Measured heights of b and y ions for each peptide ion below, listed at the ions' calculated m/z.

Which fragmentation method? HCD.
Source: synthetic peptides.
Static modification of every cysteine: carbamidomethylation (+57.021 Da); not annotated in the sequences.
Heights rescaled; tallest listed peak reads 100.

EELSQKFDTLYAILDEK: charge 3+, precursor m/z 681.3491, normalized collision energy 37
147.113; 34 <y1>
259.092; 52 <b2>
276.155; 76 <y2>
372.177; 10 <b3>
391.182; 84 <y3>
504.266; 100 <y4>
617.350; 73 <y5>
688.388; 90 <y6>
715.362; 6 <b6>
792.419; 3 <y13 2+>
826.432; 8 <b14 2+>
851.451; 77 <y7>
862.430; 3 <b7>
964.535; 8 <y8>
977.457; 6 <b8>
1065.583; 8 <y9>
1078.505; 10 <b9>
1180.610; 6 <y10>
1191.589; 3 <b10>
1327.678; 8 <y11>

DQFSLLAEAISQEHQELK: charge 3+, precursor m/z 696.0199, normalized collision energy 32
147.113; 11 <y1>
244.093; 100 <b2>
260.197; 12 <y2>
389.239; 6 <y3>
391.161; 12 <b3>
478.193; 5 <b4>
499.749; 6 <y8 2+>
517.298; 10 <y4>
591.809; 9 <y10 2+>
654.357; 18 <y5>
656.331; 11 <y11 2+>
691.849; 29 <y12 2+>
748.391; 24 <y13 2+>
783.400; 12 <y6>
804.933; 11 <y14 2+>
848.449; 15 <y15 2+>
904.441; 2 <b8>
911.458; 9 <y7>
921.983; 12 <y16 2+>
998.490; 62 <y8>
1111.574; 26 <y9>
1182.611; 25 <y10>
1311.654; 18 <y11>
1382.691; 22 <y12>
1495.775; 4 <y13>

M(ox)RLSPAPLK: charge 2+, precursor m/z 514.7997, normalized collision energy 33
147.113; 44 <y1>
260.197; 9 <y2>
301.160; 8 <b5 2+>
304.144; 1 <b2>
336.679; 8 <b6 2+>
357.250; 43 <y3>
385.205; 8 <b7 2+>
428.287; 2 <y4>
441.282; 1 <y8 2+>
504.260; 10 <b4>
525.340; 4 <y5>
612.372; 3 <y6>
672.350; 100 <b6>
725.456; 2 <y7>
882.487; 12 <b8>

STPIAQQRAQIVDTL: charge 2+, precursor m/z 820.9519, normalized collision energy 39
132.102; 17 <y1>
189.087; 59 <b2>
233.150; 54 <y2>
286.140; 11 <b3>
348.177; 3 <y3>
399.224; 7 <b4>
447.245; 100 <y4>
470.261; 4 <b5>
598.320; 1 <b6>
678.386; 2 <y12 2+>
726.378; 2 <b7>
882.479; 11 <b8>
915.526; 9 <y8>
953.516; 6 <b9>
1043.584; 10 <y9>
1081.575; 22 <b10>
1171.643; 13 <y10>
1194.659; 9 <b11>
1242.680; 39 <y11>
1293.727; 5 <b12>
1355.764; 9 <y12>
1408.754; 10 <b13>
1452.817; 14 <y13>

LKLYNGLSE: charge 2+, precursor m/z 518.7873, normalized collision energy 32
148.060; 79 <y1>
235.092; 100 <y2>
242.186; 15 <b2>
355.270; 6 <b3>
462.245; 10 <y8 2+>
519.241; 15 <y5>
689.398; 24 <b6>
802.482; 16 <b7>
889.514; 6 <b8>
923.483; 6 <y8>

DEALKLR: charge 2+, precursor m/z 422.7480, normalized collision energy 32
175.119; 26 <y1>
245.077; 82 <b2>
265.195; 6 <y4 2+>
288.203; 27 <y2>
300.713; 26 <y5 2+>
316.114; 27 <b3>
365.235; 7 <y6 2+>
416.298; 67 <y3>
529.382; 68 <y4>
600.419; 100 <y5>
729.462; 5 <y6>

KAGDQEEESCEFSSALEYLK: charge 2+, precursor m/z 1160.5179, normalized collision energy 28
147.113; 25 <y1>
200.139; 5 <b2>
260.197; 46 <y2>
372.188; 100 <b4>
423.260; 87 <y3>
500.246; 16 <b5>
552.303; 63 <y4>
629.289; 38 <b6>
665.387; 39 <y5>
705.778; 5 <b12 2+>
736.424; 20 <y6>
758.332; 37 <b7>
823.456; 24 <y7>
828.328; 18 <b15 2+>
884.870; 18 <b16 2+>
887.374; 51 <b8>
910.488; 44 <y8>
949.391; 44 <b17 2+>
974.406; 22 <b9>
1030.923; 37 <b18 2+>
1057.556; 38 <y9>
1096.470; 21 <y19 2+>
1186.599; 13 <y10>
1263.479; 30 <b11>
1346.630; 17 <y11>
1410.548; 25 <b12>
1433.662; 34 <y12>
1497.580; 14 <b13>
1562.704; 18 <y13>
1691.747; 6 <y14>
1897.776; 6 <b17>

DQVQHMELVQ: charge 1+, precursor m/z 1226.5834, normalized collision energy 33
147.076; 4 <y1>
244.093; 43 <b2>
246.145; 3 <y2>
343.161; 28 <b3>
471.220; 16 <b4>
608.279; 82 <b5>
739.319; 56 <b6>
756.371; 24 <y6>
868.362; 100 <b7>
884.429; 4 <y7>
981.446; 63 <b8>
983.498; 2 <y8>
1080.514; 27 <b9>
1111.556; 2 <y9>

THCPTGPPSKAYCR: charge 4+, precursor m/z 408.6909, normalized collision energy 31
175.119; 19 <y1>
239.114; 35 <b2>
248.602; 4 <b4 2+>
285.129; 9 <y4 2+>
299.126; 9 <b5 2+>
326.832; 17 <y8 3+>
335.150; 7 <y2>
349.176; 13 <y5 2+>
392.692; 17 <y6 2+>
399.145; 66 <b3>
433.205; 3 <b12 3+>
441.219; 100 <y7 2+>
489.745; 52 <y8 2+>
498.213; 21 <y3>
518.256; 30 <y9 2+>
568.779; 5 <y10 2+>
569.250; 56 <y4>
654.266; 19 <b6>
697.345; 24 <y5>
784.377; 42 <y6>
881.430; 47 <y7>

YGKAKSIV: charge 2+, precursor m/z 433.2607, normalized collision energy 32
118.086; 73 <y1>
221.092; 25 <b2>
231.170; 18 <y2>
318.179; 20 <b6 2+>
323.218; 21 <y6 2+>
349.187; 19 <b3>
351.729; 60 <y7 2+>
374.721; 28 <b7 2+>
420.224; 46 <b4>
446.297; 27 <y4>
517.334; 54 <y5>
548.319; 33 <b5>
635.351; 45 <b6>
645.429; 39 <y6>
702.451; 100 <y7>
748.435; 23 <b7>

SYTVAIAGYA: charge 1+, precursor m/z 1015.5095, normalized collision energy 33
251.103; 30 <b2>
253.118; 18 <y2>
310.140; 14 <y3>
352.150; 68 <b3>
381.177; 9 <y4>
451.219; 42 <b4>
494.261; 40 <y5>
522.256; 100 <b5>
565.298; 5 <y6>
635.340; 19 <b6>
706.377; 7 <b7>
763.398; 12 <b8>

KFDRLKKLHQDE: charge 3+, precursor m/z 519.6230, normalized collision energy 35
148.060; 18 <y1>
263.087; 15 <y2>
385.196; 2 <y6 2+>
391.146; 8 <y3>
391.198; 3 <b3>
394.742; 1 <b6 2+>
458.790; 2 <b7 2+>
515.332; 3 <b8 2+>
528.205; 12 <y4>
583.861; 40 <b9 2+>
641.349; 45 <y10 2+>
647.891; 9 <b10 2+>
660.383; 7 <b5>
705.404; 7 <b11 2+>
714.883; 100 <y11 2+>
769.384; 7 <y6>
788.478; 6 <b6>
1010.563; 1 <y8>

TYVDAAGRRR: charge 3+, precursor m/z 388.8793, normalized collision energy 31
175.119; 36 <y1>
265.118; 12 <b2>
343.712; 39 <y6 2+>
401.226; 36 <y7 2+>
450.760; 100 <y8 2+>
532.291; 27 <y9 2+>